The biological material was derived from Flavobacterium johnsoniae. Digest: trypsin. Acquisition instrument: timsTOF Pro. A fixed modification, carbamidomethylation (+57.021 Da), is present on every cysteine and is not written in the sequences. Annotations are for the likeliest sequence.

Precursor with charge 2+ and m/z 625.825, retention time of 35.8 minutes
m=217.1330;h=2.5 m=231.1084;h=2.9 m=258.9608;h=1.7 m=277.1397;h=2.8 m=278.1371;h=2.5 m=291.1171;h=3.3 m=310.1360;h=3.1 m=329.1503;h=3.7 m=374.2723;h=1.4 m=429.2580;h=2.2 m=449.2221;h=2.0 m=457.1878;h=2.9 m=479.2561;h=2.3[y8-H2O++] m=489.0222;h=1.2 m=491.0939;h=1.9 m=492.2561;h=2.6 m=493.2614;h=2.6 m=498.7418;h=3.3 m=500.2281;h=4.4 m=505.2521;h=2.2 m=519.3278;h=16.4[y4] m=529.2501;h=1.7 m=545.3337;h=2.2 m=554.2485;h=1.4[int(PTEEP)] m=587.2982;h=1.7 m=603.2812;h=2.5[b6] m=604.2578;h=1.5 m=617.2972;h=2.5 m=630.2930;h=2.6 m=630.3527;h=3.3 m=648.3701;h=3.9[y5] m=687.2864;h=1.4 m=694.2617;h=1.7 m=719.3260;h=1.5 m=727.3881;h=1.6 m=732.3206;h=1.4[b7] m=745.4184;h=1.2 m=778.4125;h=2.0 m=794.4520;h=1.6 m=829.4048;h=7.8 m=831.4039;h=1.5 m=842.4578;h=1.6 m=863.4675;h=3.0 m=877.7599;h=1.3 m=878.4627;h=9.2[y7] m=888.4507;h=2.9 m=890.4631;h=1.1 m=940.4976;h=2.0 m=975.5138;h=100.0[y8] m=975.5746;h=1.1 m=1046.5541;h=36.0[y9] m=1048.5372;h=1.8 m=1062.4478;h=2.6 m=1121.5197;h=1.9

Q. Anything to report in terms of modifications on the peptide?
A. No, there is none to report.

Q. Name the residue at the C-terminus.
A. Lysine (K)

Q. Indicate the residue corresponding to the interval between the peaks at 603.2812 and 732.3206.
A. The gap equals 129.0394 and corresponds to glutamate (E), which has a residue mass of 129.0426.

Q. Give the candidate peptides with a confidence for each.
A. GFAPTEEPFKK
P(correct): 99%

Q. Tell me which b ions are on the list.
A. b6 and b7.

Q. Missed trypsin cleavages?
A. Total missed: 1 (after K10).

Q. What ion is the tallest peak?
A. m/z 975.5138 is assigned as y8, that is, the last 8 residues (PTEEPFKK), charge 1+.